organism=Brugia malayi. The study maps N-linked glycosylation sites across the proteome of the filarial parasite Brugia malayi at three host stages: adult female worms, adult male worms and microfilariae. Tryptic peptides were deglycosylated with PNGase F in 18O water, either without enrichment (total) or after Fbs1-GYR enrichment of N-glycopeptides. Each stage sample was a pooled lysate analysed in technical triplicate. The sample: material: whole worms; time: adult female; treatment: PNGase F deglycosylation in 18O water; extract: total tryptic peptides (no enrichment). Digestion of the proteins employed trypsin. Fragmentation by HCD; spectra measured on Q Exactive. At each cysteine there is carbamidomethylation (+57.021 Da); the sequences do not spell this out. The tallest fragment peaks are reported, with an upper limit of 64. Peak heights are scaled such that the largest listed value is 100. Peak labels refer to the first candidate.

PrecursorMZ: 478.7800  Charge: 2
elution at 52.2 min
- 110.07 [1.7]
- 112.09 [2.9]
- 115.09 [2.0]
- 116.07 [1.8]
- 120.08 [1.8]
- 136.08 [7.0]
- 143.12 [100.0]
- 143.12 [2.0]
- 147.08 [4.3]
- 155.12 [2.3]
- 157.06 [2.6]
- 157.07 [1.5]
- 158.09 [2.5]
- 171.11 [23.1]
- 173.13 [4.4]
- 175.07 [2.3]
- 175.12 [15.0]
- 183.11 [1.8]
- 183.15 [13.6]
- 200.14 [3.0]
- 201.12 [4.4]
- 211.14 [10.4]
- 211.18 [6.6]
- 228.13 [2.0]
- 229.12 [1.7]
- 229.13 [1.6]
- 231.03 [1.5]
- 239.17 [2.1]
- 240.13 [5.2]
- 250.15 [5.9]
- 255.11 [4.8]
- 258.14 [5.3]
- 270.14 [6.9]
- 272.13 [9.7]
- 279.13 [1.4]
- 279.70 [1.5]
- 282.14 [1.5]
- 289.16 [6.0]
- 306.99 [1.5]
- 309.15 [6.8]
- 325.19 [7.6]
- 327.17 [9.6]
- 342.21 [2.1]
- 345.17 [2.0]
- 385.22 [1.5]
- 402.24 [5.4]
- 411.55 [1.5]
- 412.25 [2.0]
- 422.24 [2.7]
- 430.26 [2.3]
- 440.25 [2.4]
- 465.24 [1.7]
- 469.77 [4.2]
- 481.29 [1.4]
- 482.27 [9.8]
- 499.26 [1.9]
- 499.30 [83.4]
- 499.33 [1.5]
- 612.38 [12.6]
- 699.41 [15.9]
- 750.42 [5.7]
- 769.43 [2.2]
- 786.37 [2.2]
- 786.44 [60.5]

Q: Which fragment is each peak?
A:
112.09: imm. R-NH3
143.12: a2+
147.08: SS-CO internal
157.06: SS-H2O internal
158.09: y1-NH3+
171.11: b2+
173.13: IS-CO internal
175.07: SS internal
175.12: y1+
183.11: IS-H2O internal
183.15: LP-CO internal
200.14: LN-CO internal
201.12: IS internal
211.14: LP internal
228.13: LN internal
240.13: b3-H2O+
250.15: y4++
258.14: b3+
272.13: y2-NH3+
289.16: y2+
325.19: PLN internal
327.17: b4-H2O+
345.17: b4+
385.22: y3-NH3+
402.24: y3+
440.25: b5-H2O+
469.77: p-H2O++
481.29: y4-H2O+
482.27: y4-NH3+
499.30: y4+
612.38: y5+
699.41: y6+
786.44: y7+

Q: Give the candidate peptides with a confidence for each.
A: GISSLPLNR
How sure: 0.99

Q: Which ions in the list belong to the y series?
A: y1, y2, y3, y4, y5, y6 and y7.

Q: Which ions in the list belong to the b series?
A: b2, b3 and b4.